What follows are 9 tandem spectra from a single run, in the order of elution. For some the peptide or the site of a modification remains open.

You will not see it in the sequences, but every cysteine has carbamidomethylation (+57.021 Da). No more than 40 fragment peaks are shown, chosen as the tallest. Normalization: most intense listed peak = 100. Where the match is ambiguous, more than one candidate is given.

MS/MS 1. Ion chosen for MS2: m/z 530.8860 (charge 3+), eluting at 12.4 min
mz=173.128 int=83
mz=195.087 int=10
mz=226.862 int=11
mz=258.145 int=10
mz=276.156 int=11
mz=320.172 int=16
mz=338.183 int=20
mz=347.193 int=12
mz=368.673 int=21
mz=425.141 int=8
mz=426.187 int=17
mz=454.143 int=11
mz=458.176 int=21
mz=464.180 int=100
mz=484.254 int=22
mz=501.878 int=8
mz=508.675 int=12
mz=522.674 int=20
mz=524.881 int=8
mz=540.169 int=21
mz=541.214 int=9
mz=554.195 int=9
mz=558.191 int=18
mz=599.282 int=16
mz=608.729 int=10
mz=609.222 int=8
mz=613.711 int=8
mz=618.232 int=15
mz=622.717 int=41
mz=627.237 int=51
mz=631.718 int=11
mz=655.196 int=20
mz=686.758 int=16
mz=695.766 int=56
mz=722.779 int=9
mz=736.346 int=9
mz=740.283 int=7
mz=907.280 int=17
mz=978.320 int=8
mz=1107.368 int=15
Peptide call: SIHGDDDDHDHAEK, probability 99%
Theoretical neutral mass: 1589.6342 Da
Matched intensity: 68%
Bond coverage: 11 of 13
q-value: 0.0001
Precursor neutral mass: 1589.636 Da
Fragment assignments:
464.180 → y12^3+
173.128 → a2
695.766 → y12^2+
627.237 → y11^2+
484.254 → y4
368.673 → y6^2+
338.183 → b3
426.187 → y7^2+
686.758 → y12-H2O^2+
599.282 → y5
320.172 → b3-H2O
618.232 → y11-H2O^2+
347.193 → y3
276.156 → y2
195.087 → HG internal
258.145 → y2-H2O
722.779 → b13^2+
736.346 → y6
541.214 → y9^2+
554.195 → b10^2+
524.881 → precursor-H2O^3+
501.878 → y13^3+
425.141 → HGDD internal
740.283 → b7

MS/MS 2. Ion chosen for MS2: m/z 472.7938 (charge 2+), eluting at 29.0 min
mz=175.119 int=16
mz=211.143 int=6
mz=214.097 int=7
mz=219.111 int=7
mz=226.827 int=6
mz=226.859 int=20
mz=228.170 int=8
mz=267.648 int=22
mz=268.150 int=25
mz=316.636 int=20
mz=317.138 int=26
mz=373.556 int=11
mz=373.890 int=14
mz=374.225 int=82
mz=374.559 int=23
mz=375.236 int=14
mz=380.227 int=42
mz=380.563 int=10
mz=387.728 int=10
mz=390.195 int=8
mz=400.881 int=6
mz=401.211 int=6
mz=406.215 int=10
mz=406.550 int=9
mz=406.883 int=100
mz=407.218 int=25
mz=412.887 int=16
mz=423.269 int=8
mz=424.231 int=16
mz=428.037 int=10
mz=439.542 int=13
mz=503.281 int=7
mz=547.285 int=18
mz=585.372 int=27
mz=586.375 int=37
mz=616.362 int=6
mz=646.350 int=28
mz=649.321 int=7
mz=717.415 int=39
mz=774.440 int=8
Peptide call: VKTLLNEK, probability 90%
Theoretical neutral mass: 943.5702 Da
Matched intensity: 10%
Bond coverage: 4 of 7
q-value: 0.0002
Precursor neutral mass: 943.573 Da
Fragment assignments:
717.415 → y6
390.195 → y3
228.170 → b2
503.281 → y4
616.362 → y5
211.143 → b2-NH3

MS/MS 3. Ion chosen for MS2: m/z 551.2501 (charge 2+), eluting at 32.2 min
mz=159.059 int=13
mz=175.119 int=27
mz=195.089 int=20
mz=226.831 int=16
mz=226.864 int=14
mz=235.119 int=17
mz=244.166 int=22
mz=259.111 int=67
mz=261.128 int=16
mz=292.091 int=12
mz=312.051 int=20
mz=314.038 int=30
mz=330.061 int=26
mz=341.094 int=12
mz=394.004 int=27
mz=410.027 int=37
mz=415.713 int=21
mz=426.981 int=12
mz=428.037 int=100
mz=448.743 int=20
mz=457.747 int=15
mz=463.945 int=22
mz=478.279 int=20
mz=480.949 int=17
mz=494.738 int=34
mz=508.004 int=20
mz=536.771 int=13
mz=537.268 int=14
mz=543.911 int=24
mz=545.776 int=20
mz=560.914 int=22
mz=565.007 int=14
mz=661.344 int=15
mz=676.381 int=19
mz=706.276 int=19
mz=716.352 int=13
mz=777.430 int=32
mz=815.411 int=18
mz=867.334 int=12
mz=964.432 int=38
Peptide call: HGMDWQTAR, probability 90%
Theoretical neutral mass: 1100.4822 Da
Matched intensity: 11%
Bond coverage: 4 of 8
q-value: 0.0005
Precursor neutral mass: 1100.486 Da
Fragment assignments:
964.432 → y8
175.119 → y1
195.089 → b2
661.344 → y5

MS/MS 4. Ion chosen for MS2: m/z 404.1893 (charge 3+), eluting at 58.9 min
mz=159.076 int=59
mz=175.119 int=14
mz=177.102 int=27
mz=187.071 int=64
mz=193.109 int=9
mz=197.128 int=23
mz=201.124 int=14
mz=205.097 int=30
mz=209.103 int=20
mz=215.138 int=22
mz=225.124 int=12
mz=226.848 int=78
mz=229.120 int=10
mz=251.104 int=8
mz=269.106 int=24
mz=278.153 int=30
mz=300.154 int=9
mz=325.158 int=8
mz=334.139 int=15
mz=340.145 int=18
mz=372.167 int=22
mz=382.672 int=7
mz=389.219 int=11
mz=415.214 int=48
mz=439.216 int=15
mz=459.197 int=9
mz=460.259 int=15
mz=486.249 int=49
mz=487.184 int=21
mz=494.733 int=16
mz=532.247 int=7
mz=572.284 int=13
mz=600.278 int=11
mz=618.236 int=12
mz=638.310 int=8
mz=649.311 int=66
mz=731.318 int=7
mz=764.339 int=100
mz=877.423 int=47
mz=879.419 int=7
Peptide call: FGELDYAHMK, probability 99%
Theoretical neutral mass: 1209.5488 Da
Matched intensity: 72%
Bond coverage: 8 of 9
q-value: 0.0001
Precursor neutral mass: 1209.546 Da
Fragment assignments:
764.339 → y6
649.311 → y5
187.071 → GE internal
159.076 → GE-CO internal
486.249 → y4
415.214 → y3
877.423 → y7
205.097 → b2
278.153 → y2
177.102 → a2
269.106 → HM internal
372.167 → YAH internal
209.103 → AH internal
340.145 → AHM internal
494.733 → y8-H2O^2+
439.216 → y7^2+
334.139 → b3
201.124 → LD-CO internal
229.120 → LD internal
300.154 → GEL internal
325.158 → y5^2+
532.247 → y9^2+
382.672 → y6^2+

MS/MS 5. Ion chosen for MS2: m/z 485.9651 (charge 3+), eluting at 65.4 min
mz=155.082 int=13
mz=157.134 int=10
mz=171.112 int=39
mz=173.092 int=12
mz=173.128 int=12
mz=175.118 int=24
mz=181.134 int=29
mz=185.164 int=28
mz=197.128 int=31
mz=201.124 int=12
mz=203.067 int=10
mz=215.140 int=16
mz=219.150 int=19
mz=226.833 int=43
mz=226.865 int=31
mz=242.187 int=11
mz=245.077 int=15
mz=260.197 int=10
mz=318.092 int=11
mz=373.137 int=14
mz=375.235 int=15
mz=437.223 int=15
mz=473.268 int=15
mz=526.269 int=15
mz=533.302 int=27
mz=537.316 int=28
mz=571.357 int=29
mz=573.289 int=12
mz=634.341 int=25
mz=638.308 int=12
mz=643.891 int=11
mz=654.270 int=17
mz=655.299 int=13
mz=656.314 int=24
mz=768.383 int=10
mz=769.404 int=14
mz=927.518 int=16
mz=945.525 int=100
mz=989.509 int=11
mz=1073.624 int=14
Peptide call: AVVIKPTLTGSLEK, probability 85%
Theoretical neutral mass: 1454.8708 Da
Matched intensity: 34%
Bond coverage: 5 of 13
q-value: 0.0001
Precursor neutral mass: 1454.873 Da
Fragment assignments:
945.525 → y9
171.112 → b2
537.316 → y10^2+
533.302 → y5
634.341 → y6
927.518 → y9-H2O
473.268 → y9^2+
1073.624 → y10
242.187 → a3

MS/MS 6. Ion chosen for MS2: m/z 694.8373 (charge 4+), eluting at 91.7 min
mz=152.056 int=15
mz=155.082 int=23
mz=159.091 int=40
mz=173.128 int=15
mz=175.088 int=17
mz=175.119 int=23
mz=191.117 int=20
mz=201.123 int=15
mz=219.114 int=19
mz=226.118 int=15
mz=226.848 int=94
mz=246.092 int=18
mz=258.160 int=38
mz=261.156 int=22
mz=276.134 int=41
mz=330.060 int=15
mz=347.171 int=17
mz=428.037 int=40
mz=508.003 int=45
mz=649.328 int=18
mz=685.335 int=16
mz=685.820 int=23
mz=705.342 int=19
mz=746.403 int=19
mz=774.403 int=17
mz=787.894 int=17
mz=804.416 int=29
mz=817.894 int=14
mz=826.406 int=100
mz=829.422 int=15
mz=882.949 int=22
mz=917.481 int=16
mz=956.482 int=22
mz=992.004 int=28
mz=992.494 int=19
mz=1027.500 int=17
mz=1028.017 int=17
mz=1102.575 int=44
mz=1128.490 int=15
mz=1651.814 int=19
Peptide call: GAFAMGGMAAFIPSKDEEHNNQVLNK, probability 90%
Theoretical neutral mass: 2775.3109 Da
Matched intensity: 29%
Bond coverage: 7 of 25
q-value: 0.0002
Precursor neutral mass: 2775.320 Da
Fragment assignments:
826.406 → y14^2+
276.134 → b3
992.004 → y17^2+
956.482 → y16^2+
882.949 → y15^2+
261.156 → y2
1651.814 → y14
246.092 → MGG internal
347.171 → b4
817.894 → y14-NH3^2+

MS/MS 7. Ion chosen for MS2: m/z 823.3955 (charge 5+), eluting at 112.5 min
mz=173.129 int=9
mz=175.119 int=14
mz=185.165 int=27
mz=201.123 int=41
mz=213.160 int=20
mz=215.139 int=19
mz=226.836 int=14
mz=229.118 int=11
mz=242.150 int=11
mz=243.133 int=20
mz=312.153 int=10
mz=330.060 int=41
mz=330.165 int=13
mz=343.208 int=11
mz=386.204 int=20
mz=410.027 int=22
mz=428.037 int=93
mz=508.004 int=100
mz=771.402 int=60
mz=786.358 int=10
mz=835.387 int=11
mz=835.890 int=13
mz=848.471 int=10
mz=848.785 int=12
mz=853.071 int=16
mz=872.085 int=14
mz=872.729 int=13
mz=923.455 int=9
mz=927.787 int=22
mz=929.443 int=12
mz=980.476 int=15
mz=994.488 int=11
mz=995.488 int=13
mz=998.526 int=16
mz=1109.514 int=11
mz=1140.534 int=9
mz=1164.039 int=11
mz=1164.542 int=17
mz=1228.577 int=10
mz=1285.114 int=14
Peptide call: IESFFGELGFTVATGPEIEDDYHNFDALNIPGHHPAR, probability 90%
Theoretical neutral mass: 4111.9341 Da
Matched intensity: 33%
Bond coverage: 13 of 36
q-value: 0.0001
Precursor neutral mass: 4111.941 Da
Fragment assignments:
771.402 → y7
386.204 → y7^2+
243.133 → b2
215.139 → a2
998.526 → y9
853.071 → y22^3+
980.476 → b9
872.085 → y23^3+
175.119 → y1
330.165 → b3
929.443 → y25^3+
1109.514 → y19^2+
343.208 → y3
312.153 → b3-H2O
1228.577 → b11
923.455 → b8

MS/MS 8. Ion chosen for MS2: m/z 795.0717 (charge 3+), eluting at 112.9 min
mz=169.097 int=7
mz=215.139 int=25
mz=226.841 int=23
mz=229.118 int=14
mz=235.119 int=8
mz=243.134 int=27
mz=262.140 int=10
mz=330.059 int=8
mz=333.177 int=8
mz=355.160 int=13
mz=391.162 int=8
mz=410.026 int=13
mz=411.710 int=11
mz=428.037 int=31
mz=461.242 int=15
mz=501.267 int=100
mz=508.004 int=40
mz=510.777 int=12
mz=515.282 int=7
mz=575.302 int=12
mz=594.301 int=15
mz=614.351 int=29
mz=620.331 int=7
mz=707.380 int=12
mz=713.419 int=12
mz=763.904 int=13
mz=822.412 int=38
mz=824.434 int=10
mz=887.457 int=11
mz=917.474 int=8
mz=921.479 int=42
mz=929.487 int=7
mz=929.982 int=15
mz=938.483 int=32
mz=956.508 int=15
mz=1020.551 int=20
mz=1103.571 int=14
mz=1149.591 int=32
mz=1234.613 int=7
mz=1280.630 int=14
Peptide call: LEITGEVDPHTGWIIDFAELK, probability 60%
Precursor neutral mass: 2382.193 Da
Fragment assignments:
822.412 → b15-H2O^2+
243.134 → b2
215.139 → a2
763.904 → y13^2+

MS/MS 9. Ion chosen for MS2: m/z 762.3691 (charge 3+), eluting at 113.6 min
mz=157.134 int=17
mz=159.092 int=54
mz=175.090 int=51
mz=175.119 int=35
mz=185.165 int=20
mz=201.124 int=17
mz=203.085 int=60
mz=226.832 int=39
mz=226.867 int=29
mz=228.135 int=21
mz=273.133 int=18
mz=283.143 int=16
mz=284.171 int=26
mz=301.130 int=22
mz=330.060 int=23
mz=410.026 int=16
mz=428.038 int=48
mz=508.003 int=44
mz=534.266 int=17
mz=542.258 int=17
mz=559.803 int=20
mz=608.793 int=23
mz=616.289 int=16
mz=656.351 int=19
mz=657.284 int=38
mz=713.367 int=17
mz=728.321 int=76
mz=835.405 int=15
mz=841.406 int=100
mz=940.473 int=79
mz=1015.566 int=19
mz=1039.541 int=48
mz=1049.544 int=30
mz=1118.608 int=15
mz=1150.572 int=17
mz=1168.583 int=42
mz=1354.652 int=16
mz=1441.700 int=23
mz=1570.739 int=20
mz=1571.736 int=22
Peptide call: MAINWVESWEVVLADEEHK, probability 99%
Theoretical neutral mass: 2284.0834 Da
Matched intensity: 63%
Bond coverage: 13 of 18
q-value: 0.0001
Precursor neutral mass: 2284.085 Da
Fragment assignments:
841.406 → y7
940.473 → y8
728.321 → y6
203.085 → b2
159.092 → W immonium
175.090 → a2
1039.541 → y9
1168.583 → y10
657.284 → y5
284.171 → y2
1441.700 → y12
1571.736 → y13 isotope
301.130 → NW internal
228.135 → IN internal
1570.739 → y13
273.133 → NW-CO internal
542.258 → y4
1150.572 → y10-H2O
616.289 → b5
1354.652 → y11
835.405 → y14^2+

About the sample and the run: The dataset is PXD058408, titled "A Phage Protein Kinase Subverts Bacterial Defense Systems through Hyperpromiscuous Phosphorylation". Species sampled: Escherichia coli. Experimental condition: material: cells. Cleaved with trypsin. For these spectra the fragmentation method was HCD.